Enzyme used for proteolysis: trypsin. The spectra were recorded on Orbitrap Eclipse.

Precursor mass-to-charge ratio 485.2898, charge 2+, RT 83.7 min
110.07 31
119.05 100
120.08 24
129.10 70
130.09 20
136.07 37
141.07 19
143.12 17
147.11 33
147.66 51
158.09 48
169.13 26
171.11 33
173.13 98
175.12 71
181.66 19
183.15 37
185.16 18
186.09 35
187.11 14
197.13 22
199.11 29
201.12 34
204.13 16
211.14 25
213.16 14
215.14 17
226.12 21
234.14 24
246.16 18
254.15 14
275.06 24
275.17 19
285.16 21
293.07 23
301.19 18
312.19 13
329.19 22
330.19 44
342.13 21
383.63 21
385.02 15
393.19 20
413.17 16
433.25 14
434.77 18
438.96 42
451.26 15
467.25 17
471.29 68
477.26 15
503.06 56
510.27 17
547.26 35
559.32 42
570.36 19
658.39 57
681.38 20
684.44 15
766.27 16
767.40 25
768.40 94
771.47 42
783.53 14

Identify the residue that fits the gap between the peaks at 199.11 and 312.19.
They sit 113.08 apart, and that matches leucine or isoleucine (L/I) (residue mass 113.08).

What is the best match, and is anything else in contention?
TPLVANGLGK (near certain)

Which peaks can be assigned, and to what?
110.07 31 unassigned
119.05 100 unassigned
120.08 24 unassigned
129.10 70 y1-H2O
130.09 20 y1-NH3
136.07 37 unassigned
141.07 19 unassigned
143.12 17 unassigned
147.11 33 y1
147.66 51 unassigned
158.09 48 unassigned
169.13 26 unassigned
171.11 33 a2
173.13 98 unassigned
175.12 71 unassigned
181.66 19 unassigned
183.15 37 unassigned
185.16 18 unassigned
186.09 35 unassigned
187.11 14 y2-NH3
197.13 22 unassigned
199.11 29 b2
201.12 34 unassigned
204.13 16 y2
211.14 25 unassigned
213.16 14 unassigned
215.14 17 unassigned
226.12 21 unassigned
234.14 24 unassigned
246.16 18 unassigned
254.15 14 unassigned
275.06 24 unassigned
275.17 19 unassigned
285.16 21 unassigned
293.07 23 unassigned
301.19 18 unassigned
312.19 13 b3
329.19 22 unassigned
330.19 44 unassigned
342.13 21 unassigned
383.63 21 unassigned
385.02 15 unassigned
393.19 20 unassigned
413.17 16 unassigned
433.25 14 unassigned
434.77 18 y9²⁺
438.96 42 unassigned
451.26 15 unassigned
467.25 17 unassigned
471.29 68 unassigned
477.26 15 unassigned
503.06 56 unassigned
510.27 17 unassigned
547.26 35 unassigned
559.32 42 y6
570.36 19 unassigned
658.39 57 y7
681.38 20 unassigned
684.44 15 unassigned
766.27 16 unassigned
767.40 25 unassigned
768.40 94 unassigned
771.47 42 y8
783.53 14 unassigned
Probably mixed in: NAVIVPVGAK, charge 2, m/z 484.30; its peaks: b2 186.09, y3 275.17, b3 285.16, y5 471.29, y6 570.36